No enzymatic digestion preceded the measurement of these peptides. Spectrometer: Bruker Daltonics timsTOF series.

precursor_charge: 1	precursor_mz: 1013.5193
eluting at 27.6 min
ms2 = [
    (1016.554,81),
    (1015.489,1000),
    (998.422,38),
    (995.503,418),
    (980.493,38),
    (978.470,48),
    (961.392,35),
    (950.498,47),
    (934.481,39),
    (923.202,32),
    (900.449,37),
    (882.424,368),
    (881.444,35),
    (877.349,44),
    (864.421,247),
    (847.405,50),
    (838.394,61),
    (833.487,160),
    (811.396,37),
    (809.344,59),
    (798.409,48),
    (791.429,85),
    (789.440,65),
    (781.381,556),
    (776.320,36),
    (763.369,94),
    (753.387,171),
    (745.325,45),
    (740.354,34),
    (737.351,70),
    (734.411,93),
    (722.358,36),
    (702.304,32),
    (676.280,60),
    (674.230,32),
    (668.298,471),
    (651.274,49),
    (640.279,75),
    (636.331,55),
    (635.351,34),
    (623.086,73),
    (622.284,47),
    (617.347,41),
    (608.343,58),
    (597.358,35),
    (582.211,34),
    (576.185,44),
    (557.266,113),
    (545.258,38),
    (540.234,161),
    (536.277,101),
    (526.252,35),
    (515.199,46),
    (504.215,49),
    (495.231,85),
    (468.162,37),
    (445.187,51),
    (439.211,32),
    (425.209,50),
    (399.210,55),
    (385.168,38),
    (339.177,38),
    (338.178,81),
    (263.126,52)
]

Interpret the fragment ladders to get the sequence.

The precursor, m/z 1013.5193 with charge state 1+, has neutral mass 1012.512 Da.

b series from the N-terminal end, starting value H+ (1.007):
b 338.178: +337.171 = a stretch of undetermined residues
b 425.209: +87.031 = S
b 540.234: +115.025 = D
b 668.298: +128.064 = Q
b 781.381: +113.083 = L/I
b 882.424: +101.043 = T
Step from the final b ion to the whole peptide (MH+ - H2O): 113.08 = L/I

Partial sequence: <337.171>SDQLTL. Each L may be isoleucine.

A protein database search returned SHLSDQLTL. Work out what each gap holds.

337.171 = SHL (calculated 337.175)
The peptide's calculated mass is 1012.519 Da.

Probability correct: 99%
Peak assignments:
| m/z | ion |
|---|---|
| 781.381 | b7+ |
| 668.298 | b6+ |
| 995.503 | precursor-H2O+ |
| 882.424 | b8+ |
| 864.421 | b8-H2O+ |
| 753.387 | a7+ |
| 540.234 | b5+ |
| 763.369 | b7-H2O+ |
| 338.178 | b3+ |
| 789.440 | y7+ |
| 425.209 | b4+ |
| 651.274 | b6-NH3+ |
| 339.177 | b3+ isotope |